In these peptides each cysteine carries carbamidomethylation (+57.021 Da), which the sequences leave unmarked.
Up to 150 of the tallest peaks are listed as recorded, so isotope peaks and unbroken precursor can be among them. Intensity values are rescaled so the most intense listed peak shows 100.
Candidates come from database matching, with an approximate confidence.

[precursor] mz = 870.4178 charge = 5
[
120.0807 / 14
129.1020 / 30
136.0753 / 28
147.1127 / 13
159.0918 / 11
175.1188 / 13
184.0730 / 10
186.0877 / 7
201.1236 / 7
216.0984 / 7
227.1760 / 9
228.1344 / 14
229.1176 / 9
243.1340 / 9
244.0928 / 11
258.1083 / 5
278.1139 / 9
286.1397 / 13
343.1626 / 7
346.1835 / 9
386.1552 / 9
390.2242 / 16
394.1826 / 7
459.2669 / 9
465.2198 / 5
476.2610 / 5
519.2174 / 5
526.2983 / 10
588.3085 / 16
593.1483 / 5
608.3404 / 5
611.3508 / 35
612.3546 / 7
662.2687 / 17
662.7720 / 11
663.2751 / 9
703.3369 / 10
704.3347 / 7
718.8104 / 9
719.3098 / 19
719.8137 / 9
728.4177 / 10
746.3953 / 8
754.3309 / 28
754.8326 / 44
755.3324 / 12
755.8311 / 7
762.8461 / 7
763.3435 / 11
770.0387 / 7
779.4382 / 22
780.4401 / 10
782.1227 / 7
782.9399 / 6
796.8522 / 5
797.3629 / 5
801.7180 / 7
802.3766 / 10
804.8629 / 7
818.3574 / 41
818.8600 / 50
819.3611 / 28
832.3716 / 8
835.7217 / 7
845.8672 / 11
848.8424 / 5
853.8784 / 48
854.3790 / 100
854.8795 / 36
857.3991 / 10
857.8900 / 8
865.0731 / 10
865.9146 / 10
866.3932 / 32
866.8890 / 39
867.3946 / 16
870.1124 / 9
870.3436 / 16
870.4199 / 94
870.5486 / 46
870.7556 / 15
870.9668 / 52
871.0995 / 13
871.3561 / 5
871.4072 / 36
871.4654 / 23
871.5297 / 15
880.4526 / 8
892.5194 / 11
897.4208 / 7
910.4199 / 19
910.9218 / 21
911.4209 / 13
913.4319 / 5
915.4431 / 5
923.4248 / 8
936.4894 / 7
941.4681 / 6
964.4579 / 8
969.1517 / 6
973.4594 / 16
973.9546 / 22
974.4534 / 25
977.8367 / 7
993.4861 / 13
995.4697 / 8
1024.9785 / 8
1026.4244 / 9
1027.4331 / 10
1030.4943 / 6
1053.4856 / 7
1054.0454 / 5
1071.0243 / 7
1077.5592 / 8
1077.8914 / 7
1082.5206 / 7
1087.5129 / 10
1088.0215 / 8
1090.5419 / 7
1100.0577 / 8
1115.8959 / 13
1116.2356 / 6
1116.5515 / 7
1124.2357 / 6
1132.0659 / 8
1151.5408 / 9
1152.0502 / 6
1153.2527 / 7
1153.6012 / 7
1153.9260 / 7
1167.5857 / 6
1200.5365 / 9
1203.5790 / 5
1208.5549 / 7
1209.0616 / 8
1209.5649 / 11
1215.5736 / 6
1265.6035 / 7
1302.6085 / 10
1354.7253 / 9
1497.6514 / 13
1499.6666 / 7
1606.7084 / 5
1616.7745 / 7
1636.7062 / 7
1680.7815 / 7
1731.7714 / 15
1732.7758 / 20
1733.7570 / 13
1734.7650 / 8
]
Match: [Carbamyl]-AAAHAFESNDHELAQAIIDGANITLPHGALTECYDELGNR
Est. probability: 90%
Other possibilities: n/a
Mods: carbamylation on the N-terminus
Chemical formula: C185H283N55O65S
Source protein: Ubiquitin domain-containing protein 2 (UBTD2, Q8WUN7)
Assignments:
| m/z | ion |
|---|---|
| 120.0807 | Imm-F |
| 136.0753 | Imm-Y |
| 175.1188 | y1 |
| 186.0877 | b2 |
| 244.0928 | internal DGA |
| 286.1397 | internal IDG |
| 343.1626 | y6-H2O²⁺ |
| 346.1835 | y3 |
| 394.1826 | b4 |
| 459.2669 | y4 |
| 465.2198 | b5 |
| 476.2610 | internal PHGAL |
| 588.3085 | y5 |
| 662.2687 | b12²⁺ |
| 662.7720 | b12²⁺ iso1 |
| 663.2751 | b12²⁺ iso2 |
| 703.3369 | y6 |
| 704.3347 | y6 iso1 |
| 718.8104 | b13²⁺ |
| 754.3309 | b14²⁺ |
| 754.8326 | b14²⁺ iso1 |
| 755.3324 | b14²⁺ iso2 |
| 755.8311 | b14²⁺ iso3 |
| 801.7180 | b23³⁺ |
| 818.3574 | b15²⁺ |
| 818.8600 | b15²⁺ iso1 |
| 819.3611 | b15²⁺ iso2 |
| 853.8784 | b16²⁺ |
| 866.3932 | y7 |
| 867.3946 | y7 iso1 |
| 910.4199 | b17²⁺ |
| 910.9218 | b17²⁺ iso1 |
| 911.4209 | b17²⁺ iso2 |
| 964.4579 | y17-H2O²⁺ |
| 973.4594 | y17²⁺ |
| 973.9546 | y17²⁺ iso1 |
| 974.4534 | y17²⁺ iso2 |
| 1026.4244 | y8 |
| 1027.4331 | y8 iso1 |
| 1208.5549 | y22²⁺ |
| 1209.0616 | y22²⁺ iso1 |
| 1209.5649 | y22²⁺ iso2 |
| 1497.6514 | y13 |
| 1731.7714 | y15 |
| 1732.7758 | y15 iso1 |

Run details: Taxonomy: Homo sapiens. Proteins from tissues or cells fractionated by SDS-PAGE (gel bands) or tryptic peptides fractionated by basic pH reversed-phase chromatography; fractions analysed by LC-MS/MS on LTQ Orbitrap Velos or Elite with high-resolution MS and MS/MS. Sample details: clinical group: histologically normal; time: fetal; material: testis; extract: basic reversed-phase peptide fractionation; method: basic reversed-phase fractionation, LTQ Orbitrap Elite; fraction: 11. Enzymatic digestion was performed using trypsin. Fragmented by HCD.